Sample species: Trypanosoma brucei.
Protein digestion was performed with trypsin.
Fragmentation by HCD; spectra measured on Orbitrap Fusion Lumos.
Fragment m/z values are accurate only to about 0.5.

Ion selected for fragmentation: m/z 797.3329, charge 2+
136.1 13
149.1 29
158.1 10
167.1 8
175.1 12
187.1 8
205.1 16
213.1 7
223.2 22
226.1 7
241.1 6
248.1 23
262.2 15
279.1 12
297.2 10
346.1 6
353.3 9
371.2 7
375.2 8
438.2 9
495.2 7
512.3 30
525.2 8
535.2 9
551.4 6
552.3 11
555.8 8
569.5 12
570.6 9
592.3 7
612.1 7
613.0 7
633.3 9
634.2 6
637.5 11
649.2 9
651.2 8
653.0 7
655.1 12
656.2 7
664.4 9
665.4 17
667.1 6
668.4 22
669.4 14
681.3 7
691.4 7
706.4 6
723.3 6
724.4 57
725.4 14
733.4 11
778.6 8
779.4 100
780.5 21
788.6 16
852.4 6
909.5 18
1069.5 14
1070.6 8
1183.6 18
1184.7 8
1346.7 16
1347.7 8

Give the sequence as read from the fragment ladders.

The precursor, m/z 797.3329 with charge state 2+, has neutral mass 1592.651 Da.

y series, C-terminal residue first, counted from water plus a proton (19.018):
y1 175.1: +156.1 = R
y2 262.2: +87.1 = S
y3 375.2: +113.0 = L/I
y4 512.3: +137.1 = H
y6 724.4: +212.1 = maybe D + P, or L/I + V; order not shown
y7 852.4: +128.0 = K/Q
y8 909.5: +57.1 = G
y9 1069.5: +160.0 = C(+57.02)
y10 1183.6: +114.1 = N
y11 1346.7: +163.1 = Y
Spacing between the final y ion and MH+: 247.0 = maybe C(+57.02) + S; order not shown

b series from the N-terminal end, starting value H+ (1.007):
b2 248.1: +247.1 = maybe C(+57.02) + S; order not shown
b4 525.2: +277.1 = maybe N + Y; order not shown

So far the sequence reads (247.1 Da)YNC[Carbamidomethyl]G(K/Q)(212.1 Da)HLSR, with masses in place of the unread parts. Mass does not tell L from I, so L stands for either.

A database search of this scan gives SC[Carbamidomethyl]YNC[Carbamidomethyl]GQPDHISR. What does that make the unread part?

247.1 = SC[Carbamidomethyl] (calculated 247.063)
212.1 = PD (calculated 212.080)
Its calculated mass is 1592.646 Da, and the precursor gives 1592.651.

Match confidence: 99%
Identified fragments:
y6	724.4
y4	512.3
b2	248.1
y10	1183.6
y8	909.5
precursor-H2O++	788.6
y11	1346.7
y2	262.2
y9	1069.5
y6 isotope	725.4
immonium Y	136.1
y1	175.1
y1-NH3	158.1
y9++	535.2
y11 isotope	1347.7
b4	525.2
y3	375.2
y10 isotope	1184.7
y9 isotope	1070.6
y4-NH3	495.2
y10++	592.3
y7	852.4
y6-H2O	706.4